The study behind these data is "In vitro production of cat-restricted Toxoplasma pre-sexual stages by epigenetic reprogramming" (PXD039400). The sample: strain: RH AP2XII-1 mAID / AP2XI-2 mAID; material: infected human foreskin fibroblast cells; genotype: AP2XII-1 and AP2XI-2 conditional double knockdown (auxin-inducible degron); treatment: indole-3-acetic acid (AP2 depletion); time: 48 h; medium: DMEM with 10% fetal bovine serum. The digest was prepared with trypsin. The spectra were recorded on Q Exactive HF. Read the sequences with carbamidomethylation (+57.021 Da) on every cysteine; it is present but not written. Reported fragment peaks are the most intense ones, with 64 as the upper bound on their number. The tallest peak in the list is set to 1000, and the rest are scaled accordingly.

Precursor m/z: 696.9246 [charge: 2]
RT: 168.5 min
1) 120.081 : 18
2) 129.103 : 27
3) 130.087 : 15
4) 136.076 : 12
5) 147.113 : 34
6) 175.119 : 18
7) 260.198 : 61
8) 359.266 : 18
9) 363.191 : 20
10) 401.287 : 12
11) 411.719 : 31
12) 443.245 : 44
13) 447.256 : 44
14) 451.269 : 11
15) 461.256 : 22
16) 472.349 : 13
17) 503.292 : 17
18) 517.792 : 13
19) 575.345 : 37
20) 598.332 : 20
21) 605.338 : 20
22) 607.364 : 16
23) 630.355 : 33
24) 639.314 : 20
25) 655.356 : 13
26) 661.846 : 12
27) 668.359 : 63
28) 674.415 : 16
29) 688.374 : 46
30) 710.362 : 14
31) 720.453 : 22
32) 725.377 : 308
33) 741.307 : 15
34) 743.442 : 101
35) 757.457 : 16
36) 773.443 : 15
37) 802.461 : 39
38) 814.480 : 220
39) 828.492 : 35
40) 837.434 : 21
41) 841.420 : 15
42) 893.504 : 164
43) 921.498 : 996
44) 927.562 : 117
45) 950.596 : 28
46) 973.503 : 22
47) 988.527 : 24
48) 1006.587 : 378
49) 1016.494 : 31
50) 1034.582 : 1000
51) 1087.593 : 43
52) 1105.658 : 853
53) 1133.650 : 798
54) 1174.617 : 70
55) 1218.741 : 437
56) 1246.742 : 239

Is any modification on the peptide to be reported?
Yes, record acetylation on the N-terminus.

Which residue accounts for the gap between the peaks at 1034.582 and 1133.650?
A residue mass of 99.068, that of valine (V), matches the observed gap of 99.068.

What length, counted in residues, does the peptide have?
The peptide has 12 residues.

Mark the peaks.
mz,ion
129.103,y1-H2O
130.087,y1-NH3
147.113,y1
260.198,y2
359.266,y3
363.191,b6 2+
411.719,b7 2+
443.245,b3
461.256,b8 2+
472.349,y4
517.792,b9 2+
668.359,b5
725.377,b6
893.504,a8
921.498,b8
950.596,y9
1006.587,a9
1034.582,b9
1105.658,a10
1133.650,b10
1218.741,a11
1246.742,b11

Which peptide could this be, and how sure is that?
- [Acetyl]-MIRPQGPVLVLK, 0.99

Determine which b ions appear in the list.
b3, b5, b6, b7, b8, b9, b10 and b11.